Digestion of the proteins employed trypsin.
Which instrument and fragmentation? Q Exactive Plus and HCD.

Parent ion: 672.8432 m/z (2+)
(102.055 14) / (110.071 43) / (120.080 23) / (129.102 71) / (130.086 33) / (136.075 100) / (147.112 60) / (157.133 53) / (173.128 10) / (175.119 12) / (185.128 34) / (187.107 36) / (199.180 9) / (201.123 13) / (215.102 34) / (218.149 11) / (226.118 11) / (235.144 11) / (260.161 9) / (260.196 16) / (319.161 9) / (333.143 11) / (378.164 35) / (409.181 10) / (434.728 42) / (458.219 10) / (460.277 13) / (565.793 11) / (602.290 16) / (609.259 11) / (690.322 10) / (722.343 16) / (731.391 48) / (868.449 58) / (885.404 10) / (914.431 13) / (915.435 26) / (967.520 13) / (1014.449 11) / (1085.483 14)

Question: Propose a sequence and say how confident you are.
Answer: DVYVHGVDEALK
Estimated confidence: secure

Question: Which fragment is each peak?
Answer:
* 147.112 = y(1)
* 260.196 = y(2)
* 460.277 = y(4)
* 731.391 = y(7)
* 868.449 = y(8)
* 434.728 = y(8)²⁺
* 967.520 = y(9)
* 565.793 = y(10)²⁺
* 215.102 = b(2)
* 378.164 = b(3)
* 885.404 = b(8)
* 1014.449 = b(9)
* 1085.483 = b(10)
* 129.102 = y(1)-H2O
* 130.086 = y(1)-NH3
* 187.107 = a(2)
* 157.133 = internal AL-CO
* 185.128 = internal AL
* 409.181 = internal HGVD
* 102.055 = Imm-E
* 110.071 = Imm-H
* 136.075 = Imm-Y

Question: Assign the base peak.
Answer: You are looking at Imm-Y at m/z 136.075, which corresponds to the immonium ion of tyrosine.

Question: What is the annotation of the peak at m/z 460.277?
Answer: What appears at m/z 460.277 is y(4), namely the last 4 residues (EALK), charge 1+.